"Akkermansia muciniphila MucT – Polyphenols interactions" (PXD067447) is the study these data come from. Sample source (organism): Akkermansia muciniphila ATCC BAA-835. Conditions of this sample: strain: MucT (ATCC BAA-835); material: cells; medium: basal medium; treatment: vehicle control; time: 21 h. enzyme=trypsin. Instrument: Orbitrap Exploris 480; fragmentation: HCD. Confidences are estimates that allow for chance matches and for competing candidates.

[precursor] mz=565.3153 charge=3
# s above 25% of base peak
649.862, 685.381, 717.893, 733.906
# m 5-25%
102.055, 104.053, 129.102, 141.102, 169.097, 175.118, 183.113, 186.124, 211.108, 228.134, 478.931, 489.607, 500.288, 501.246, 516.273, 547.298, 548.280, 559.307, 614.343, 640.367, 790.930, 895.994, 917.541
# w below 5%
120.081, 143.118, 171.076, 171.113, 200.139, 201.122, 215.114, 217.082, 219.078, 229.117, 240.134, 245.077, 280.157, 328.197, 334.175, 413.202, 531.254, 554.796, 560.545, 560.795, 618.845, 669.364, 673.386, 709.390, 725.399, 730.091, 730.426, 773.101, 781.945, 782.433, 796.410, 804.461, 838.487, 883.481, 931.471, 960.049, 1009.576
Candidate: INPAAVEVLLDNNRR
Posterior probability: 0.99
Runners-up: none
PTMs: none; Elemental formula: C72H124N24O23; Mass error: -1.8 ppm; Cleavages seen: 8 of 14; Source protein: Glycoside hydrolase family 31 (Amuc_1008, B2UQU9); Residues: 50-64; Observed mass: 1692.924 Da; Residues the ladder does not order: V6-E7, V8-D11, N12-R14
Fragment annotation: {"y13++": 733.906, "y11++": 649.862, "y12++": 685.381, "y13+++": 489.607, "y1+": 175.118, "y10++": 614.343, "imm. E": 102.055, "b2+": 228.134, "y4+": 559.307, "y14++": 790.930, "int. PA-CO": 141.102, "int. PA": 169.097, "y8++": 500.288, "b2-NH3+": 211.108, "int. AV-CO": 143.118, "int. PAA": 240.134, "int. VE": 229.117, "a2+": 200.139, "y13-NH3++": 725.399, "int. VE-CO": 201.122, "int. AV": 171.113, "y7-NH3+": 883.481, "y4++": 280.157}